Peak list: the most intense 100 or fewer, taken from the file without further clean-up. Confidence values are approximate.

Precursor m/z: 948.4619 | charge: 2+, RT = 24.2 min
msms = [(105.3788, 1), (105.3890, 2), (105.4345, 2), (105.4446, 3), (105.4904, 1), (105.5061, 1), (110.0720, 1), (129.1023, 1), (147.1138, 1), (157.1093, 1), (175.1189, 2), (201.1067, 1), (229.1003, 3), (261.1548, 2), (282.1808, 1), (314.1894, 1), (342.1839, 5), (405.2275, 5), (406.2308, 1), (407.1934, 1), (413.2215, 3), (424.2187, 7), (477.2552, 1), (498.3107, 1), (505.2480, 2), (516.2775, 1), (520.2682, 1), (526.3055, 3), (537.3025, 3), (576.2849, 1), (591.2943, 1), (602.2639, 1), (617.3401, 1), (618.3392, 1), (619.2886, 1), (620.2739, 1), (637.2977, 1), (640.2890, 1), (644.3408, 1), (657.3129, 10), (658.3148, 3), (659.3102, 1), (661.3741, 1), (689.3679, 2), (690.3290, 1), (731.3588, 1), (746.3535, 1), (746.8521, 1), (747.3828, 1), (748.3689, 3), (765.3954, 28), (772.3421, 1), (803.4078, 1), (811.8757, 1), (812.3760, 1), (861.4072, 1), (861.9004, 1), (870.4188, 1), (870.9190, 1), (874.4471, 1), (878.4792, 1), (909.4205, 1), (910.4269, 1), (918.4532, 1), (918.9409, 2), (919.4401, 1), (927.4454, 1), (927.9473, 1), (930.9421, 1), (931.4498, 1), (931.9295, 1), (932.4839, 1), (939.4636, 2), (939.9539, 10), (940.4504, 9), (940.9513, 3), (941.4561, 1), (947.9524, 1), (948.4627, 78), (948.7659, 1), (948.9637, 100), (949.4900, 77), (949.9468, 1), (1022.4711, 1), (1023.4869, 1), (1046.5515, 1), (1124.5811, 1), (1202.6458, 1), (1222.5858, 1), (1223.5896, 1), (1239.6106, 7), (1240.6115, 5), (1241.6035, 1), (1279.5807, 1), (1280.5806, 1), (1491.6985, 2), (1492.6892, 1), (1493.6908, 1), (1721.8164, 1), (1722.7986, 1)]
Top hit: RFAIEQEIHDHDMVR (99%)
Modifications: none
Elemental formula: C81H126N26O25S
Precursor mass error: -0.8 ppm
Explained intensity: 58%
Bonds covered: 8 of 14
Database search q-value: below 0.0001
Protein: Non-specific serine/threonine protein kinase (Amuc_1769, B2UMN1)
Organism: Akkermansia muciniphila
Order not fixed by the main ion series: F2-E5, Q6-E7, I8-H9, H11-D12
Matched peaks:
175.1189	y1
405.2275	y3
657.3129	y5
772.3421	y6
1022.4711	y8
1279.5807	y10
640.2890	y10^2+
870.4188	y14^2+
617.3401	b5
874.4471	b7
1124.5811	b9
1239.6106	b10
1491.6985	b12
746.3535	b12^2+
811.8757	b13^2+
1721.8164	b14
861.4072	b14^2+
157.1093	y1-H2O
1722.7986	y14-NH3
861.9004	y14-NH3^2+
1222.5858	b10-NH3
939.4636	prec-H2O^2+
939.9539	prec-NH3^2+
948.4627	prec^2+
110.0720	Imm-H
406.2308	y3 isotope
618.3392	b5 isotope
658.3148	y5 isotope
746.8521	b12^2+ isotope
812.3760	b13^2+ isotope
870.9190	y14^2+ isotope
940.4504	prec-NH3^2+ isotope
940.9513	prec-NH3^2+ 2nd isotope
941.4561	prec-NH3^2+ 3rd isotope
948.9637	prec^2+ isotope
1223.5896	b10-NH3 isotope
1240.6115	b10 isotope
1280.5806	y10 isotope
1492.6892	b12 isotope
1493.6908	b12 2nd isotope

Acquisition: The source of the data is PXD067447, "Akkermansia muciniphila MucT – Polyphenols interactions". This one is from Akkermansia muciniphila ATCC BAA-835. Experimental condition: strain: MucT (ATCC BAA-835); material: cells; medium: basal medium; treatment: vehicle control; time: 21 h. Proteins were cut into peptides with trypsin. Note that the data were acquired on Orbitrap Exploris 480 with HCD fragmentation.